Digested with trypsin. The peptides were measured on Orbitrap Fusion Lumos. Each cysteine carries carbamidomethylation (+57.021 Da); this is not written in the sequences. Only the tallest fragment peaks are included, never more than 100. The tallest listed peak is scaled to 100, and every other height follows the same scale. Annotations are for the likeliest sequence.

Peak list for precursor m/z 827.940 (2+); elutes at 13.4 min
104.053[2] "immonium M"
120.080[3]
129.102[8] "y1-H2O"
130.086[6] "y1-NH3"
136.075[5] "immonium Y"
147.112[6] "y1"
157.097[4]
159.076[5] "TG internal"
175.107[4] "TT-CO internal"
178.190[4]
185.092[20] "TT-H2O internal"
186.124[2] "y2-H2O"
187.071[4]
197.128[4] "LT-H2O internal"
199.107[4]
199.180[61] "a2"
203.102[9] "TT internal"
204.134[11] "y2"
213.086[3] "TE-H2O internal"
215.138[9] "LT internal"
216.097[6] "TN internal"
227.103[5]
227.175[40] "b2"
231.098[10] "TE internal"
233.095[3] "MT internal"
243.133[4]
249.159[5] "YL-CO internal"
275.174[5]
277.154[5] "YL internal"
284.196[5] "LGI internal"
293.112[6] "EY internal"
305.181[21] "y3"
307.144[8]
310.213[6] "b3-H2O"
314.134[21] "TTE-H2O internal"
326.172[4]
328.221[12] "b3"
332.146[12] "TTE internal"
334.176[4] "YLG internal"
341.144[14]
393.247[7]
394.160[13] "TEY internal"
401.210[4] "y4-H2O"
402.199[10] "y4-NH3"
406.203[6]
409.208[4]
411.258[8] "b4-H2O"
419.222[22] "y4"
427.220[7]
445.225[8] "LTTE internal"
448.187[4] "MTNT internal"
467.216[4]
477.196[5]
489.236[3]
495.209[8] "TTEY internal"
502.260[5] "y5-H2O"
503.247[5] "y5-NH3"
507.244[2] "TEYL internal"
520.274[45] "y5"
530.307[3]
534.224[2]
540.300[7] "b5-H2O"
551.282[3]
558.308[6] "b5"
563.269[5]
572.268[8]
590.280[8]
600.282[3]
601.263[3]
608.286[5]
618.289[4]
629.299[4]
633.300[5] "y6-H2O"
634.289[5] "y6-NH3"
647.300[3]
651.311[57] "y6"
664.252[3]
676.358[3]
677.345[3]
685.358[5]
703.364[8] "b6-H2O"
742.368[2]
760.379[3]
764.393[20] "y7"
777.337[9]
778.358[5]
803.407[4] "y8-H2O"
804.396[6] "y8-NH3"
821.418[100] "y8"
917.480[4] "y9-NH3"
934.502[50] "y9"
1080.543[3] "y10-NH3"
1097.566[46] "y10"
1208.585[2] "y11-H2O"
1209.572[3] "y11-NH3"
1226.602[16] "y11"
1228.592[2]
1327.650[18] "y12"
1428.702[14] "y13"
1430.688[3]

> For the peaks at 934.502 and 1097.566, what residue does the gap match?
Gap 163.064: tyrosine (Y), residue mass 163.063.

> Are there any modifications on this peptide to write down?
No, nothing to report.

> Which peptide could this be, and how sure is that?
LLTTEYLGIMTNTGK
ID confidence: confident
Lower-ranked matches: none

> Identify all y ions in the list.
y1, y2, y3, y4, y5, y6, y7, y8, y9, y10, y11, y12 and y13.

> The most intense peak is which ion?
m/z 821.418 = y8; the last 8 residues (GIMTNTGK), charge 1+.

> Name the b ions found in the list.
b2, b3 and b5.